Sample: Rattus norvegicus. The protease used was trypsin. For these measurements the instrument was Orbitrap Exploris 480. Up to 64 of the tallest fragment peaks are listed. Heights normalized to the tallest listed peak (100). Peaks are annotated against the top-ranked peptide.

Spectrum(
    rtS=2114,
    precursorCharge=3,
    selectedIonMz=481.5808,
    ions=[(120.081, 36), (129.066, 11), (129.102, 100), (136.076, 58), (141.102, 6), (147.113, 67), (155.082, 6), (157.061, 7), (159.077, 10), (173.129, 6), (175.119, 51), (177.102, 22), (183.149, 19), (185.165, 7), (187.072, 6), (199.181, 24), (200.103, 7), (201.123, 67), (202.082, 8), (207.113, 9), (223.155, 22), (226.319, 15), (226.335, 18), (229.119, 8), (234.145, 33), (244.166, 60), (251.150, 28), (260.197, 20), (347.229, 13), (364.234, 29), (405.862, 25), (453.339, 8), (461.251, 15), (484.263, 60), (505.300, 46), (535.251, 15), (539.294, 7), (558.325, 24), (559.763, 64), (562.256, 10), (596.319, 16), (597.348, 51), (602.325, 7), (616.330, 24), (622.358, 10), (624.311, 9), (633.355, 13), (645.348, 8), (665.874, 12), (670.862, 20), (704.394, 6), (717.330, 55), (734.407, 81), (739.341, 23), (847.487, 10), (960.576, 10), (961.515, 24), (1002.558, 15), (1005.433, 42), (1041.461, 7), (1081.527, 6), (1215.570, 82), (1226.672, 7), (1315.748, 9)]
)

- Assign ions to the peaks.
  y1	147.113
y2	234.145
y3	347.229
y5	505.300
y6	633.355
y7	704.394
b5	461.251
b6	624.311
b7	739.341
y1-H2O	129.102
y6-NH3	616.330
a2	177.102
a6	596.319
imm. F	120.081
imm. Y	136.076

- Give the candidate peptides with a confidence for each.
  GFKGAYDAQGTLSK
Match confidence: confident

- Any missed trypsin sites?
  1, located after K3.